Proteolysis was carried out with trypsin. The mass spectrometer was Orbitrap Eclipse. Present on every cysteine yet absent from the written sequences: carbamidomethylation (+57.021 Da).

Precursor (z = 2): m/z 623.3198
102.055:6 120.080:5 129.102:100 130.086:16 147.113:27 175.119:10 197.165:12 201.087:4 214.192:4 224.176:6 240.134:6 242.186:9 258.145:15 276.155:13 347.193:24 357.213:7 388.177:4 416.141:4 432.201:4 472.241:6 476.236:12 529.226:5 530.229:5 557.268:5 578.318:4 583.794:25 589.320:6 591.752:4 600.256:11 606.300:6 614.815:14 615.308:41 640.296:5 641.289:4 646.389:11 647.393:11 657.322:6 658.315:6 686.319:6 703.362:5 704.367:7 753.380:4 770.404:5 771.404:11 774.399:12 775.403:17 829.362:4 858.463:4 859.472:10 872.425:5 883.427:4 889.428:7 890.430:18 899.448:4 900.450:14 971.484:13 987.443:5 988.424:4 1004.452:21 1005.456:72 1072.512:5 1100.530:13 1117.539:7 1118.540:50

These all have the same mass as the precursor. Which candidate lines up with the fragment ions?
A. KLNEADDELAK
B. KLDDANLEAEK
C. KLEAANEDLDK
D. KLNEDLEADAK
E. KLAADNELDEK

B, peptide KLDDANLEAEK.

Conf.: 0.99
Peaks accounted for: 129.102 is y1-H2O, 147.113 is y1, 347.193 is y3, 1004.452 is y9, 130.086 is y1-NH3, 258.145 is y2-H2O, 276.155 is y2, 476.236 is y4, 774.399 is y7, 242.186 is b2, 889.428 is y8, 357.213 is b3, 1117.539 is y10, 472.241 is b4, 102.055 is immonium E, 224.176 is b2-H2O, 657.322 is b6, 589.320 is y5, 770.404 is b7, 640.296 is b6-NH3, 703.362 is y6, 899.448 is b8, 214.192 is a2, 416.141 is int(DDAN), 753.380 is b7-NH3